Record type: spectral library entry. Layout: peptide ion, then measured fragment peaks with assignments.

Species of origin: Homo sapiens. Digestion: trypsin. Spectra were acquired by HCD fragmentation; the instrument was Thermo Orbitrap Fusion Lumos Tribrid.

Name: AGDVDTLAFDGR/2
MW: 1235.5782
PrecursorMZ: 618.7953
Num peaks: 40
86.096 70 imm L/I
104.053 17
110.071 38
120.081 41 imm F
129.066 16 b2
129.102 18
136.075 32
147.113 18
175.119 17 y1
178.272 56
178.291 22
187.108 34 int(DV-28)
197.128 19 int(TL-18)
215.103 18 int(DV)
215.139 34 int(TL)
228.134 16
229.118 15
232.140 88 y2
233.095 20
242.150 16
244.092 100 b3
261.089 18
315.167 32
332.653 14
339.203 31
346.650 45
391.199 17
403.194 16
489.268 18
490.269 19
494.237 24 y4
553.265 15
565.273 62 y5
678.361 28 y6
688.342 14
692.289 19
777.385 15
779.407 53 y7
780.400 24
894.431 67 y8
How sure: confident, 99%

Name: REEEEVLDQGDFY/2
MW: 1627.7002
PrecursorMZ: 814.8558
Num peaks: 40
110.070 7
120.080 100 imm F
133.059 5
136.074 13 imm Y
165.053 6
178.272 10
178.291 4
182.079 15 y1
229.116 6 int(EV)
235.106 11
244.091 15 int(DQ)
283.101 6
284.085 7
301.113 15 int(DQG)
329.147 15 y2
339.091 6
399.113 12
415.192 6 b3
416.139 9 int(DQGD)
516.240 6 a4
529.226 4
544.233 13 b4
645.280 14 a5
656.253 7 b5-17
673.276 60 b5
727.320 4
744.351 24 a6
754.335 6 b6-18
771.362 5
772.346 58 b6
857.435 32 a7
885.429 37 b7
902.457 5
928.470 6
983.433 7 b8-17
1000.456 67 b8
1128.522 10 b9
1228.577 5
1283.551 4
1300.564 29 b11
How sure: confident, 99%

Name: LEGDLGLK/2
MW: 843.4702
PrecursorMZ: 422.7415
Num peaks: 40
84.044 8 imm E-18
84.080 13 imm K-17
86.096 100 imm L/I
101.070 2
102.055 8 imm E
110.071 16
120.080 10
129.066 2
129.102 14 y1-18
130.050 3
130.086 6 y1-17
136.076 4
143.117 6 int(LG-28)
147.076 3
147.112 13 y1
170.060 4
171.112 3 int(LG)
175.119 4
178.283 12
183.113 3
201.123 6
206.114 7
215.138 19 a2
243.134 4 b2
255.143 3
260.196 6 y2
284.087 3 int(EGD-18)
286.139 4 int(GDL)
302.100 3 int(EGD)
317.217 10 y3
343.160 5 int(GDLG)
373.516 2
426.201 3
430.303 12 y4
454.193 4
472.203 3
473.289 4
602.352 8 y6
603.348 3
731.389 2 y7
How sure: confident, 99%

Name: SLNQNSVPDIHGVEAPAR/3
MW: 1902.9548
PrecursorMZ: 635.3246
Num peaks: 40
110.071 21 imm H
120.081 9
129.102 15
130.086 7
132.076 13
147.113 20
159.113 7
173.128 78 a2
175.119 7 y1
178.276 8
201.123 45 b2
202.082 7 int(NS)
213.087 16 int(PD)
226.082 17
229.118 64 int(DI)
243.109 24 int(NQ)
251.150 7 int(IH)
276.170 8
283.140 8
294.181 100
326.176 12
340.125 7
342.203 71
407.265 32
409.146 7
414.246 25 y4
418.722 43 y8(2+)
435.236 9
463.229 11 int(PDIH)
475.265 23 y9(2+)
489.273 7
520.349 14
543.288 17 y5
581.304 88 y11(2+)
642.358 11 y6
699.378 97 y7
836.436 40 y8
949.522 19 y9
1064.542 6 y10
1161.599 70 y11
How sure: confident, 99%